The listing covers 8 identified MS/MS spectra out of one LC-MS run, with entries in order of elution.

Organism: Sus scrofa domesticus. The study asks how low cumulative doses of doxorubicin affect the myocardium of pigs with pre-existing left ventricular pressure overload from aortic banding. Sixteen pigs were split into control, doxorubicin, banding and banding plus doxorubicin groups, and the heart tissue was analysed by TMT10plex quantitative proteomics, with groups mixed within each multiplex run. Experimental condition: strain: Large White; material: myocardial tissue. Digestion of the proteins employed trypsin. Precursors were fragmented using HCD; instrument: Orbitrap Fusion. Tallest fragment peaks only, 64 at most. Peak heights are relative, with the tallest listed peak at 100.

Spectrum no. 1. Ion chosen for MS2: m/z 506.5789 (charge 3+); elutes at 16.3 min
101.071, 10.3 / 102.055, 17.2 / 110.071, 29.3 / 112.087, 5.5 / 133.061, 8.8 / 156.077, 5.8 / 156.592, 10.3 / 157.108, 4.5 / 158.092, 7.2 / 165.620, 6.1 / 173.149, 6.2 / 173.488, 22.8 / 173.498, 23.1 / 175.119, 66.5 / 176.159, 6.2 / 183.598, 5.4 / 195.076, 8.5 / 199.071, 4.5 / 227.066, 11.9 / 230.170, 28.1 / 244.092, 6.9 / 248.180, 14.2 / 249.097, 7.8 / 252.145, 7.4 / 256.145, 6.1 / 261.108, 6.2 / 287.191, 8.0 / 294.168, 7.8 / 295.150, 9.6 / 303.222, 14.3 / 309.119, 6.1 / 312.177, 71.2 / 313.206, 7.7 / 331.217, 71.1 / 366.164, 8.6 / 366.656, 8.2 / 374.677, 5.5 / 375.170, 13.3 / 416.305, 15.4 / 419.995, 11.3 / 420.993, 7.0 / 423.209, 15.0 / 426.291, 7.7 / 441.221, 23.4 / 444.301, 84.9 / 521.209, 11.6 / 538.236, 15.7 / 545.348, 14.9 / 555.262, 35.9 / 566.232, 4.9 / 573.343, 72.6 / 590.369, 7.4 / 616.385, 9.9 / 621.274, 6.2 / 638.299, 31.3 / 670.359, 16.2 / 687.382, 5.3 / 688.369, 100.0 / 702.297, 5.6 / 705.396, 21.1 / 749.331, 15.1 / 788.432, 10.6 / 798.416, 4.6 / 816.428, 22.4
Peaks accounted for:
* 175.119 = y1 +R
* 312.177 = y2 +H
* 156.592 = y2^2
* 441.221 = y3 +E
* 555.262 = y4 +N
* 702.297 = y5 +M[Oxidation]
* 331.217 = b1 +[TMT6plex]-T
* 444.301 = b2 +L
* 573.343 = b3 +E
* 688.369 = b4 +D
* 816.428 = b5 +Q
* 157.108 = y1-18
* 158.092 = y1-17
* 294.168 = y2-18
* 295.150 = y2-17
* 423.209 = y3-18
* 538.236 = y4-17
* 638.299 = y5-64
* 426.291 = b2-18
* 670.359 = b4-18
* 798.416 = b5-18
* 303.222 = a1
* 416.305 = a2
* 545.348 = a3
* 788.432 = a5
* 244.092 = internal DQ
* 101.071 = Imm-Q
* 102.055 = Imm-E
* 110.071 = Imm-H
* 112.087 = Imm-R-17
* 230.170 = intact tag
Proposed sequence: [TMT6plex]-TLEDQM[Oxidation]NEHR
Confidence in the match: confident, 99%
Monoisotopic mass: 1516.7143 Da

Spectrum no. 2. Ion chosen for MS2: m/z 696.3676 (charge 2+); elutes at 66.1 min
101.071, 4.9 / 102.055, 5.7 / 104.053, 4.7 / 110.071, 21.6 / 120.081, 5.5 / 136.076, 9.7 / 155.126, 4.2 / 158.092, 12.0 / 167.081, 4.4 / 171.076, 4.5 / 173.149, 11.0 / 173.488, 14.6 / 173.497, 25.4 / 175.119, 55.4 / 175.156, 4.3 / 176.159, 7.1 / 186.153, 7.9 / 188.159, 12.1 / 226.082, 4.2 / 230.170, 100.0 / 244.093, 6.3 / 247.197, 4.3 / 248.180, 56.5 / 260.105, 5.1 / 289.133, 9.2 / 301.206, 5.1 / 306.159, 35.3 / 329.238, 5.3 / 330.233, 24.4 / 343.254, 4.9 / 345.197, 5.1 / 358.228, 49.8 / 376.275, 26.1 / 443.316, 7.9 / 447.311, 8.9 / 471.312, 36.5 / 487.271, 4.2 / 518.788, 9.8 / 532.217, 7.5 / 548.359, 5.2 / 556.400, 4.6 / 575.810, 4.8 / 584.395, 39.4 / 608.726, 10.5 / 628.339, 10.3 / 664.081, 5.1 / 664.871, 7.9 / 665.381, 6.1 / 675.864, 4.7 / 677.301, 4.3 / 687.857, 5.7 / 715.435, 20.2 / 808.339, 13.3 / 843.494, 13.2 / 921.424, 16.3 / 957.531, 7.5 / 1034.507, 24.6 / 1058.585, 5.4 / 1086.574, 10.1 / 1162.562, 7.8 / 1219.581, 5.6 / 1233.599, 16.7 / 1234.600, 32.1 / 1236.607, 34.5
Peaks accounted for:
* 175.119 = y1 +R
* 306.159 = y2 +M
* 677.301 = y5 +QNE
* 808.339 = y6 +M
* 921.424 = y7 +I
* 1034.507 = y8 +L
* 358.228 = b1 +[TMT6plex]-Q
* 471.312 = b2 +L
* 584.395 = b3 +I
* 715.435 = b4 +M
* 843.494 = b5 +Q
* 957.531 = b6 +N
* 1086.574 = b7 +E
* 158.092 = y1-17
* 289.133 = y2-17
* 532.217 = y4-17
* 330.233 = a1
* 443.316 = a2
* 556.400 = a3
* 1058.585 = a7
* 687.857 = precursor-17^2
* 226.082 = internal NE-18
* 244.093 = internal NE
* 260.105 = internal MQ
* 101.071 = Imm-Q
* 102.055 = Imm-E
* 104.053 = Imm-M
* 230.170 = intact tag
Proposed sequence: [TMT6plex]-QLIMQNEMR
Confidence in the match: confident, 99%
Monoisotopic mass: 1390.7264 Da

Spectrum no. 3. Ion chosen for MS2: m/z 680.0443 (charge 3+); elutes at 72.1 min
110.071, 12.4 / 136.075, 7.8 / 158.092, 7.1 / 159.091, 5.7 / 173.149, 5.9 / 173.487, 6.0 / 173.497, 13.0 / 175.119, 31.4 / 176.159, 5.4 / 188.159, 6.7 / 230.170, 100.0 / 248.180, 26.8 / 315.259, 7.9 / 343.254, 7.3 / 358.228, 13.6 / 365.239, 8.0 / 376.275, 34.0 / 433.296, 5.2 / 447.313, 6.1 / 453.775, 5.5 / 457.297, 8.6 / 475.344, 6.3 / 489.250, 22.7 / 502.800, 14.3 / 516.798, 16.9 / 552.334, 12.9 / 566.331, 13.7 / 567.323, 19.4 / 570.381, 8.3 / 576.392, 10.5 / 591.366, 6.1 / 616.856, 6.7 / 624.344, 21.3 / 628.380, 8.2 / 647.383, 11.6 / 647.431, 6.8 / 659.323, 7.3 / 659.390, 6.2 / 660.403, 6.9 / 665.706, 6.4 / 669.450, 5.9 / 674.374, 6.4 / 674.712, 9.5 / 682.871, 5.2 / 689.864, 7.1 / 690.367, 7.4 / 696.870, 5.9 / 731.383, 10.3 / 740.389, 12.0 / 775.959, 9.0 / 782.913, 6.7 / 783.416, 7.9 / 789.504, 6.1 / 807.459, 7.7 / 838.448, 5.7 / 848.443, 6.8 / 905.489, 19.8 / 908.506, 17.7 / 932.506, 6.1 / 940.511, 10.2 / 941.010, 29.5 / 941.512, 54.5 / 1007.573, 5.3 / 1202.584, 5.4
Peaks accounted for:
* 175.119 = y1 +R
* 660.403 = y6
* 905.489 = y8 +NM
* 848.443 = y13^2
* 343.254 = b1 +[TMT6plex]-I
* 567.323 = b6^2
* 624.344 = b7^2 +N
* 689.864 = b8^2 +M
* 740.389 = b9^2 +T
* 932.506 = b13^2
* 158.092 = y1-17
* 731.383 = b9-18^2
* 838.448 = b11-18^2
* 315.259 = a1
* 674.374 = precursor-17^3
* 230.170 = intact tag
* 674.712 = precursor-17^3 13C
* 690.367 = b8^2 13C
Proposed sequence: [TMT6plex]-IK[TMT6plex]GC[Carbamidomethyl]TDNMTLTVAR
Confidence in the match: fairly confident, 90%
Monoisotopic mass: 2037.1117 Da
Another precursor seems to contribute: [TMT6plex]-GSDK[TMT6plex]WVTC[Carbamidomethyl]ATVK[TMT6plex], 3+, precursor 680.39. Ions: y1 376.275, y2 475.344, b3 489.250, y3 576.392, y4 647.431, y5 807.459, y6 908.506, y7 1007.573

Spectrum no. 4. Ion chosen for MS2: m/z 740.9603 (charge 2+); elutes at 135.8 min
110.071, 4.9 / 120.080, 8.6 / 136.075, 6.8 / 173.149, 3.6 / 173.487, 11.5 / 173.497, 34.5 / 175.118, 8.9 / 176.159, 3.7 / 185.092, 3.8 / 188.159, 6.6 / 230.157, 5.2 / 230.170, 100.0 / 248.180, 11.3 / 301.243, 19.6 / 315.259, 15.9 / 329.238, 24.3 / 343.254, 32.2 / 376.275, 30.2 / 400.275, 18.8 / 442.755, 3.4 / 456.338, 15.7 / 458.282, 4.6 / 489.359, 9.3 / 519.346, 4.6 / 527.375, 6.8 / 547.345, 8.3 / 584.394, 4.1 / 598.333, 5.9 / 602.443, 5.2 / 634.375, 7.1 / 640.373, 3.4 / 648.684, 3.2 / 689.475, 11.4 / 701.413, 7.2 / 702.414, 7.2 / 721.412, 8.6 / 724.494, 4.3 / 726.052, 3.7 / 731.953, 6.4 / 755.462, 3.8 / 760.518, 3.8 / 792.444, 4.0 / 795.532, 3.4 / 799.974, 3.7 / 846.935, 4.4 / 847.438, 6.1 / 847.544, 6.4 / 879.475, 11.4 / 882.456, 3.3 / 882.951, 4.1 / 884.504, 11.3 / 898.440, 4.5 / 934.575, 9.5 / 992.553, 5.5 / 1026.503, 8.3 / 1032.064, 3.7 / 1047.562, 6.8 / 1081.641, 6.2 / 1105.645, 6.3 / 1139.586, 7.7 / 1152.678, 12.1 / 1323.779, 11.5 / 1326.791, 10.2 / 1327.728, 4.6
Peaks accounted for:
* 376.275 = y1 +K[TMT6plex]
* 489.359 = y2 +L
* 602.443 = y3 +L
* 689.475 = y4 +S
* 760.518 = y5 +A
* 847.544 = y6 +S
* 934.575 = y7 +S
* 1081.641 = y8 +F
* 1152.678 = y9 +A
* 329.238 = b1 +[TMT6plex]-V
* 400.275 = b2 +A
* 547.345 = b3 +F
* 634.375 = b4 +S
* 721.412 = b5 +S
* 792.444 = b6 +A
* 879.475 = b7 +S
* 992.553 = b8 +L
* 1105.645 = b9 +L
* 301.243 = a1
* 519.346 = a3
* 731.953 = precursor-18^2
* 120.080 = Imm-F
* 230.170 = intact tag
Proposed sequence: [TMT6plex]-VAFSSASLLK[TMT6plex]
Confidence in the match: confident, 99%
Monoisotopic mass: 1479.9067 Da
Another precursor seems to contribute: [TMT6plex]-LIQGNEYLFR, 2+, precursor 741.42. Ions: y1 175.118, b2 456.338, b3 584.394, y4 598.333, b5 755.462, b6 884.504, y7 898.440, y8 1026.503, b7 1047.562, y9 1139.586

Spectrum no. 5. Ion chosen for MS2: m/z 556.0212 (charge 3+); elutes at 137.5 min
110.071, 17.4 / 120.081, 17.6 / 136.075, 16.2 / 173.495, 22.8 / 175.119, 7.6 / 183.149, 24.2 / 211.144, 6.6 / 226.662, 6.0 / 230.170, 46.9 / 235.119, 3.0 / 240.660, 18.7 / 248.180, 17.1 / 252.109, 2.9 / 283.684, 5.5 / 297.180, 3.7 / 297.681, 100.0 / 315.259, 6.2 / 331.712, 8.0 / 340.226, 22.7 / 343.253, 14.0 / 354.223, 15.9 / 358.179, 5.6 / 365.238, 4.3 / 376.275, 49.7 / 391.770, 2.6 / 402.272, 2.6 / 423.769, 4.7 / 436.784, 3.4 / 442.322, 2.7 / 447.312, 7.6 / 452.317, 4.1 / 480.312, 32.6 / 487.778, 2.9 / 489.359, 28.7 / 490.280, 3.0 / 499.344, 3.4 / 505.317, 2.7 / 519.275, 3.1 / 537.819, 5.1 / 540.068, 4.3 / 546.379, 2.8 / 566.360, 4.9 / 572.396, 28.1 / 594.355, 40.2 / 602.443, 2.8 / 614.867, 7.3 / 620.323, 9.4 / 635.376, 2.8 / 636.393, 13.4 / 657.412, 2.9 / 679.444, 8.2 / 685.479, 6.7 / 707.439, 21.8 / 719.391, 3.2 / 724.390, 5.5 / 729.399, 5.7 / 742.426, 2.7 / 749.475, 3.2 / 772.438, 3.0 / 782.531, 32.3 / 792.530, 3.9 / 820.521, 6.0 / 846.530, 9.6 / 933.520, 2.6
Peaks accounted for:
* 376.275 = y1 +K[TMT6plex]
* 489.359 = y2 +L
* 636.393 = y3 +M[Oxidation]
* 749.475 = y4 +I
* 846.530 = y5 +P
* 423.769 = y5^2
* 343.253 = b1 +[TMT6plex]-I
* 480.312 = b2 +H
* 240.660 = b2^2
* 594.355 = b3 +N
* 297.681 = b3^2
* 707.439 = b4 +L
* 354.223 = b4^2
* 820.521 = b5 +I
* 572.396 = y3-64
* 685.479 = y4-64
* 782.531 = y5-64
* 391.770 = y5-64^2
* 315.259 = a1
* 452.317 = a2
* 566.360 = a3
* 679.444 = a4
* 792.530 = a5
* 183.149 = internal IP-28
* 211.144 = internal IP
* 252.109 = internal HN
* 358.179 = internal PIM[Oxidation]
* 110.071 = Imm-H
* 230.170 = intact tag
Proposed sequence: [TMT6plex]-IHNLIPIM[Oxidation]LK[TMT6plex]
Confidence in the match: confident, 99%
Monoisotopic mass: 1665.0417 Da

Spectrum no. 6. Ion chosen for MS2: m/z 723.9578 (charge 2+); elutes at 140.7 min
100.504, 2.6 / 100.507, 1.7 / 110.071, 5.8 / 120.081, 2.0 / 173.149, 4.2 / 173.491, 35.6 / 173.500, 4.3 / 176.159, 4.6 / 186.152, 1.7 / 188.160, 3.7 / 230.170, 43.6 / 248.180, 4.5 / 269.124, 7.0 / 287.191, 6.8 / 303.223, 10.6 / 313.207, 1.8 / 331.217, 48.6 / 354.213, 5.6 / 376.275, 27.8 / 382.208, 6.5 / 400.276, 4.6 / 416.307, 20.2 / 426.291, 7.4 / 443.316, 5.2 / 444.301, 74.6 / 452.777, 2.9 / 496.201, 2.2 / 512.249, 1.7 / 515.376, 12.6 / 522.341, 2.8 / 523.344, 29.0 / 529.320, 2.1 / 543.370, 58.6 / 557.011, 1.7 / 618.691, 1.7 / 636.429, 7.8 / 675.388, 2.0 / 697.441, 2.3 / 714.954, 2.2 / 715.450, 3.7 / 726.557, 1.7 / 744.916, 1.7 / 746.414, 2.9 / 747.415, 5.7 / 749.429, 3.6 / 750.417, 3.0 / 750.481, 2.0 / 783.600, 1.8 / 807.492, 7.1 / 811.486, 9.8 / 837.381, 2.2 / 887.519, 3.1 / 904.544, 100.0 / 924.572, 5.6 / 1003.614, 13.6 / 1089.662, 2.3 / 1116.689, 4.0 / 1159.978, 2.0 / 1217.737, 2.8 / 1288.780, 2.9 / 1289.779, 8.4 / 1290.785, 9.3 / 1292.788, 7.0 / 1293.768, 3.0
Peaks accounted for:
* 376.275 = y1 +K[TMT6plex]
* 523.344 = y2 +F
* 636.429 = y3 +I
* 807.492 = y5 +GN
* 904.544 = y6 +P
* 452.777 = y6^2
* 1003.614 = y7 +V
* 1116.689 = y8 +I
* 331.217 = b1 +[TMT6plex]-T
* 444.301 = b2 +I
* 543.370 = b3 +V
* 697.441 = b5 +PG
* 811.486 = b6 +N
* 924.572 = b7 +I
* 887.519 = y6-17
* 426.291 = b2-18
* 303.223 = a1
* 416.307 = a2
* 515.376 = a3
* 714.954 = precursor-18^2
* 715.450 = precursor-17^2
* 269.124 = internal PGN
* 382.208 = internal PGNI
* 120.081 = Imm-F
* 230.170 = intact tag
Proposed sequence: [TMT6plex]-TIVPGNIFK[TMT6plex]
Confidence in the match: confident, 99%
Monoisotopic mass: 1445.9012 Da

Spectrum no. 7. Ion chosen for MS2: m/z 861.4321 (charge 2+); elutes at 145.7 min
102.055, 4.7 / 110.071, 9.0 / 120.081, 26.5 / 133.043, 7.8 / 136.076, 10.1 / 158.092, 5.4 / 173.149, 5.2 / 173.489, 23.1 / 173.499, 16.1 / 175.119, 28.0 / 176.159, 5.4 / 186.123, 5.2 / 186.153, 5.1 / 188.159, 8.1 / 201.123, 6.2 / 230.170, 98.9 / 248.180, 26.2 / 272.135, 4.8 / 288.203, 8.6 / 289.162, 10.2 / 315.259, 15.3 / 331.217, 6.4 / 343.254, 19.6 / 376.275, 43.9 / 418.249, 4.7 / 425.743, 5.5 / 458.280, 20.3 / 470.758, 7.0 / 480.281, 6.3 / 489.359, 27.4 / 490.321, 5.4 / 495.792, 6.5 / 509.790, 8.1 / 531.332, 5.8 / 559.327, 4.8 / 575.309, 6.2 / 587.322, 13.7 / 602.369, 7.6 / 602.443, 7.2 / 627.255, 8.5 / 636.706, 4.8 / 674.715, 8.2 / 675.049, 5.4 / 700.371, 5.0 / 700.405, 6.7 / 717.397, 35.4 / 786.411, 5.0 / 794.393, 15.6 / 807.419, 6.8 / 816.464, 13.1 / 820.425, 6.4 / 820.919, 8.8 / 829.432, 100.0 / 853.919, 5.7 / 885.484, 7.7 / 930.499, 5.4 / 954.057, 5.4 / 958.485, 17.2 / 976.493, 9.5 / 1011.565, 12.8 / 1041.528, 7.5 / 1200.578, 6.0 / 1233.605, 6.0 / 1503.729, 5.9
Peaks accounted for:
* 175.119 = y1 +R
* 289.162 = y2 +N
* 343.254 = b1 +[TMT6plex]-I
* 458.280 = b2 +D
* 587.322 = b3 +E
* 700.405 = b4 +L
* 958.485 = b6 +EE
* 158.092 = y1-17
* 272.135 = y2-17
* 700.371 = y6-64
* 1200.578 = y10-64
* 1041.528 = b7-64
* 315.259 = a1
* 559.327 = a3
* 930.499 = a6
* 829.432 = precursor-64^2
* 102.055 = Imm-E
* 230.170 = intact tag
Proposed sequence: [TMT6plex]-IDELEEM[Oxidation]LTNNR
Confidence in the match: confident, 99%
Monoisotopic mass: 1720.8505 Da

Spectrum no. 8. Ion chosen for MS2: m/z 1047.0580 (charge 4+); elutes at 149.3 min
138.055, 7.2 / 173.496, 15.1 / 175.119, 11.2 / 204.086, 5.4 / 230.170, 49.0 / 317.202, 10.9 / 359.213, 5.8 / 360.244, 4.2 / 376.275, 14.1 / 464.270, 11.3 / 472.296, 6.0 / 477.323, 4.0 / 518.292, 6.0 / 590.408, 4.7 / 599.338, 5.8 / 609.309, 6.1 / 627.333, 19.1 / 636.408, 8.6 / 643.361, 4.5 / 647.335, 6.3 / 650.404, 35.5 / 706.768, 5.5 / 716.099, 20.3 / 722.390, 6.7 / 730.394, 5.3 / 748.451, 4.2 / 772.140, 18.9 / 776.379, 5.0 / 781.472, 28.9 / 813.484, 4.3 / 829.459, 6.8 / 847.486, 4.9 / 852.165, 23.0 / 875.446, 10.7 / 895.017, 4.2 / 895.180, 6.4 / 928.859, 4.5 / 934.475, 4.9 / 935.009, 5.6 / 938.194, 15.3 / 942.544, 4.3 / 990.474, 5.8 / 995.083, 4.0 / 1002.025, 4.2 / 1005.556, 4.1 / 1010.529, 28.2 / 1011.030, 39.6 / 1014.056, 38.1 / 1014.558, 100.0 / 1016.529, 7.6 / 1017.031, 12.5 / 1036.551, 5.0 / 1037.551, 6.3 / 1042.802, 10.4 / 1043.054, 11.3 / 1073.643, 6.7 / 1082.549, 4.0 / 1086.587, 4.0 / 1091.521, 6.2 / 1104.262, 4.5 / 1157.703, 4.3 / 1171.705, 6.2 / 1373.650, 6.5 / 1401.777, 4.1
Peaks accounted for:
* 175.119 = y1 +R
* 518.292 = y4 +TLE
* 647.335 = y5 +E
* 776.379 = y6 +E
* 875.446 = y7 +V
* 990.474 = y8 +D
* 1091.521 = y9 +T
* 1373.650 = y12 +PNA
* 359.213 = b1 +[TMT6plex]-E
* 643.361 = b4 +GLN
* 730.394 = b5 +S
* 829.459 = b6 +V
* 942.544 = b7 +I
* 650.404 = b8^2 +K[TMT6plex]
* 813.484 = b11^2 +PTQ
* 895.017 = b12^2 +Y
* 1073.643 = b13^2 +K[TMT6plex]
* 716.099 = b13^3
* 748.451 = b14^3 +P
* 1171.705 = b15^2 +V
* 781.472 = b15^3
* 852.165 = b17^3 +PD
* 895.180 = b18^3 +E
* 938.194 = b19^3 +E
* 1104.262 = b24^3
* 1042.802 = precursor-17^4
* 847.486 = internal PTQYK[TMT6plex]
* 230.170 = intact tag
* 1043.054 = precursor-17^4 13C
Proposed sequence: [TMT6plex]-EGLNSVIK[TMT6plex]PTQYK[TMT6plex]PVPDEEPNATDVEETLER
Confidence in the match: confident, 98%
Monoisotopic mass: 4184.2097 Da